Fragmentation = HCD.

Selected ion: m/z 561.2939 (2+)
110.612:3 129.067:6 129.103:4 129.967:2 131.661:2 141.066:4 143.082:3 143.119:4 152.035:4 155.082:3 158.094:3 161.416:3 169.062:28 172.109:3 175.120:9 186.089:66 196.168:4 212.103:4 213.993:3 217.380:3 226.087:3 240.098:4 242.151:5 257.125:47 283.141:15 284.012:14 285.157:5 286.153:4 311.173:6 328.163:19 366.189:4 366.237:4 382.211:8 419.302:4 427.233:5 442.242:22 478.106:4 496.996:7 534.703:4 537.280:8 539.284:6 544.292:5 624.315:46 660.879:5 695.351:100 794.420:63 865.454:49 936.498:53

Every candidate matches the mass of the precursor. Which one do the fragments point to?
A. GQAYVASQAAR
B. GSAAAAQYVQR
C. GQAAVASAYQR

Select C (GQAAVASAYQR).

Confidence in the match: 99%
Peak assignments:
695.351,y6
186.089,b2
794.420,y7
936.498,y9
865.454,y8
257.125,b3
624.315,y5
169.062,b2-17
328.163,b4
175.120,y1
537.280,y4
242.151,int(AAV)
427.233,b5
286.153,y2-17
240.098,b3-17
158.094,a2
143.082,int(AA)